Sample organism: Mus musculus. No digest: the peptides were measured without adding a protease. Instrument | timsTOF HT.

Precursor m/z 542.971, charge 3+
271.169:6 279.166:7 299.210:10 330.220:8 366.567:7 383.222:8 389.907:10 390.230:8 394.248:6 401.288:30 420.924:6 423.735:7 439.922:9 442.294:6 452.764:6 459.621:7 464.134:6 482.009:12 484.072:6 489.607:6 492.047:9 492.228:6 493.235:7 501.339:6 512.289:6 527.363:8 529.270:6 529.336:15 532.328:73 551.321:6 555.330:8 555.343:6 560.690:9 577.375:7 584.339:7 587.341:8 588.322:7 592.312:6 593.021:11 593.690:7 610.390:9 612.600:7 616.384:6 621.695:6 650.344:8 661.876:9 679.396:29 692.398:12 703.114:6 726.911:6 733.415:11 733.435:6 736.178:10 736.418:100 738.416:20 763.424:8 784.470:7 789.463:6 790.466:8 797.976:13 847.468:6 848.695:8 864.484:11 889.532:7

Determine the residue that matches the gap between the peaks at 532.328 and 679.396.
Gap 147.068: phenylalanine (F), residue mass 147.068.

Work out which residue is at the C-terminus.
Arginine (R)

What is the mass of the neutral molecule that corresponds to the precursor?
1625.891 Da, i.e. (m/z − 1.00728) × 3.

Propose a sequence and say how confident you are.
SKIISYAQGFMLLR - 99%

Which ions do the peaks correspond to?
{"401.29": "y(3)", "532.33": "y(4)", "679.40": "y(5)", "736.42": "y(6)", "864.48": "y(7)", "529.34": "b(5)", "692.40": "b(6)", "763.42": "b(7)", "726.91": "b(13)^2", "501.34": "a(5)"}

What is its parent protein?
6-phosphogluconate dehydrogenase, decarboxylating (Pgd, Q9DCD0), residues 330 to 343.

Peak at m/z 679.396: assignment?
The ion y(5) accounts for m/z 679.396: the last 5 residues (FMLLR), charge 1+.